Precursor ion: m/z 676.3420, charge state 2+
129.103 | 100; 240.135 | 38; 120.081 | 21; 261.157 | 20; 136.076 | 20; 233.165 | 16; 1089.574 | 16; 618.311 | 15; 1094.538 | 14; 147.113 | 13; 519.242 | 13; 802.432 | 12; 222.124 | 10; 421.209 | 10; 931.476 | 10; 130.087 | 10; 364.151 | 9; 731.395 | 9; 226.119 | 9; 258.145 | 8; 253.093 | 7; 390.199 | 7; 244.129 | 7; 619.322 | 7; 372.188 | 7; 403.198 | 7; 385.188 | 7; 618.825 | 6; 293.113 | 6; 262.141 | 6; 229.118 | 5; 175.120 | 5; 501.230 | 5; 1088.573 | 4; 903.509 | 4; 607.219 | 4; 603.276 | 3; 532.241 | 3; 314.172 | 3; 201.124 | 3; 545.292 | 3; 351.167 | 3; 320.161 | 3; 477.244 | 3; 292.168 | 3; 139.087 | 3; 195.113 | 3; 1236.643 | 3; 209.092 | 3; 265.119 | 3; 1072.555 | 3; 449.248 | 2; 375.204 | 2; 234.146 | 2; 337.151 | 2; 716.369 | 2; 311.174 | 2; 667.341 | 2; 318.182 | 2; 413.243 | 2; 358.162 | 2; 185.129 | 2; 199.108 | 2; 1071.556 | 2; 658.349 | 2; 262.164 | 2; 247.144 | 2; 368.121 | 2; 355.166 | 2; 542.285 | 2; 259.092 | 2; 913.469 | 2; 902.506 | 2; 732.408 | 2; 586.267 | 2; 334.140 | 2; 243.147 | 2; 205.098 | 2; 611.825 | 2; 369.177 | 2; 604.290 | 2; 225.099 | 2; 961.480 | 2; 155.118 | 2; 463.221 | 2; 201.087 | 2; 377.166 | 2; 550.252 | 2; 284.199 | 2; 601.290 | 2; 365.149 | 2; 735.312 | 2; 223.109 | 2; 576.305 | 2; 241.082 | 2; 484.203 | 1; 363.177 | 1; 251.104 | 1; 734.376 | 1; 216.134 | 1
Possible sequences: {"EKYEAIVEENK": "99%"}
Modified residues: none
Molecular formula: C59H94N14O22
Error: +2.0 ppm
Intensity explained: 64%
Fragment ions:
mz,ion
129.103,y(1)-H2O
130.087,y(1)-NH3
136.076,imm Y
147.113,y(1)
185.129,internal AI
201.087,internal EA
201.124,internal VE-CO
229.118,internal VE
240.135,b(2)-H2O
241.082,internal EE-H2O
243.147,y(2)-H2O
244.129,y(2)-NH3
258.145,b(2)
259.092,internal EE
261.157,y(2)
265.119,internal YE-CO
284.199,internal AIV
292.168,internal KY
293.113,internal YE
314.172,internal EAI
358.162,internal VEE
364.151,internal YEA
372.188,y(3)-H2O
390.199,y(3)
403.198,b(3)-H2O
413.243,internal EAIV
421.209,b(3)
501.230,y(4)-H2O
519.242,y(4)
532.241,b(4)-H2O
550.252,b(4)
601.290,y(5)-NH3
611.825,y(10)²⁺
618.311,y(5)
667.341,prec-H2O²⁺
716.369,b(6)-H2O
731.395,y(6)
734.376,b(6)
802.432,y(7)
913.469,y(8)-H2O
931.476,y(8)
1094.538,y(9)

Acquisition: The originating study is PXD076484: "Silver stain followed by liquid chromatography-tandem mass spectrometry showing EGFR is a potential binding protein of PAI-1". Source organism: Homo sapiens. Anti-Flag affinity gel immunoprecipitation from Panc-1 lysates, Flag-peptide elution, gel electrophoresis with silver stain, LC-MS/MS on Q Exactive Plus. Sample conditions: strain: Panc-1; material: pancreatic ductal adenocarcinoma cells; treatment: pull-down with bait Flag-PAI-1; extract: anti-Flag immunoprecipitate. enzyme=trypsin. Mass spectrometer Q Exactive Plus, fragmentation HCD.